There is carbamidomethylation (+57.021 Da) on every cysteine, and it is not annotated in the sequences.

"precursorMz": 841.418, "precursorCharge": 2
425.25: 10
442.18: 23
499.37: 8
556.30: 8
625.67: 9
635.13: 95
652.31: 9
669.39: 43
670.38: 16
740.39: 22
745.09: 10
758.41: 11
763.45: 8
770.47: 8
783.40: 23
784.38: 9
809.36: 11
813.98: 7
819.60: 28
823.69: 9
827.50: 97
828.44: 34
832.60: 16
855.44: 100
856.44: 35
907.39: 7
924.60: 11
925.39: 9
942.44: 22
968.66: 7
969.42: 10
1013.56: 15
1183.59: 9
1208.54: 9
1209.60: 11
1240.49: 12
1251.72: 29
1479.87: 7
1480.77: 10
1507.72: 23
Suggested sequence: GVAGEP(ox)GRDGTP(ox)GGPGIR (favoured)
Fragment annotation: b9 = 855.44, y9 = 827.50, y13++ = 635.13, y7 = 669.39, b9 iso1 = 856.44, y9 iso1 = 828.44, y13-NH3 = 1251.72, b17 = 1507.72, y4 = 442.18, y10 = 942.44, b8 = 740.39, p-H2O++ = 832.60, y7 iso1 = 670.38, b11 = 1013.56, b14 = 1240.49, y9-H2O = 809.36, y4-NH3 = 425.25, b13 = 1183.59, y7-NH3 = 652.31, y8 = 770.47, y6 = 556.30, y5 = 499.37, y16++ = 763.45, a17 = 1479.87

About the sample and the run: Organism(s): Mus musculus. Bone/cartilage: DTT/IAA, 4 M GuHCl, trypsin; plasma and cryomilled skin: urea/SDS extraction, methanol/chloroform precipitation, trypsin; C18 SPE. Nano-LC (50 cm EASY-Spray, 60 min gradient) on Orbitrap Fusion Lumos or Q Exactive HF. Experimental condition: treatment: pulsed SILAC heavy lysine diet. Digestion: trypsin. Ion dissociation was performed by CID. Low-resolution MS/MS; allow 0.5 m/z on fragment masses.